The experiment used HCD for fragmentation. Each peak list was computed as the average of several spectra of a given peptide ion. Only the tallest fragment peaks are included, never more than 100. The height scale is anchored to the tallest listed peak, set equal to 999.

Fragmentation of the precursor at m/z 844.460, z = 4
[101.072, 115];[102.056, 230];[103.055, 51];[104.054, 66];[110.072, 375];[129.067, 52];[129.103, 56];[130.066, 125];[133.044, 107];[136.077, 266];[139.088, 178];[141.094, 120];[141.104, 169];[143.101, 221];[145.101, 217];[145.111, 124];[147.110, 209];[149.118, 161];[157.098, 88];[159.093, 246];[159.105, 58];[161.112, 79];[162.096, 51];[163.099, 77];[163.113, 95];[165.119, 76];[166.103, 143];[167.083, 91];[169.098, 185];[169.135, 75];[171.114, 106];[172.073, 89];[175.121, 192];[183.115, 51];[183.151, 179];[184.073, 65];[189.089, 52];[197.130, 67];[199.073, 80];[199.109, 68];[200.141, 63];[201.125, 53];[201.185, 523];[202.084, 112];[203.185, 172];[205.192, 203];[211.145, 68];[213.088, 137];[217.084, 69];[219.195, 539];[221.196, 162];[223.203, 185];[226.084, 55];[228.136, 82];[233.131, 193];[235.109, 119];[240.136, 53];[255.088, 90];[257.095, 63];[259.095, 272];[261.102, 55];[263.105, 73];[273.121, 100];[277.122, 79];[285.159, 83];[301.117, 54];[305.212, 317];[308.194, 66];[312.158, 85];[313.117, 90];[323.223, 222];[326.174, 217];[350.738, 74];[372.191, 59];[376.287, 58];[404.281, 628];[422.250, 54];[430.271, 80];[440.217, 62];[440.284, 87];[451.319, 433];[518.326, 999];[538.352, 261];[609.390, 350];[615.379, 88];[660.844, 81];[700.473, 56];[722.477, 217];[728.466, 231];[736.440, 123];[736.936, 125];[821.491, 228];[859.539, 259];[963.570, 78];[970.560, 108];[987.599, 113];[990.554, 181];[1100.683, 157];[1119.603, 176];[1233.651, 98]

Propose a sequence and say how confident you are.
[+304.2054]-VNPIDFENSEGNLGLSNAVLQHLASK[+304.2054]
Est. probability: 0.99
Close rivals: n/a

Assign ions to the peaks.
ion	m/z
imm. Q	101.072
imm. E	102.056
imm. H	110.072
SNA internal	273.121
GNL internal	285.159
EGN internal	301.117
whole tag	305.212
PID internal	326.174
GLSN internal	372.191
a1	376.287
b1	404.281
y5++	430.271
NPID internal	440.217
y1	451.319
b2	518.326
y2	538.352
y3	609.390
b3	615.379
a4	700.473
y4	722.477
b4	728.466
y11++	736.440
y11++ iso1	736.936
y13++	821.491
y5	859.539
y16++	963.570
y6-NH3	970.560
y6	987.599
b6	990.554
y7	1100.683
b7	1119.603
b8	1233.651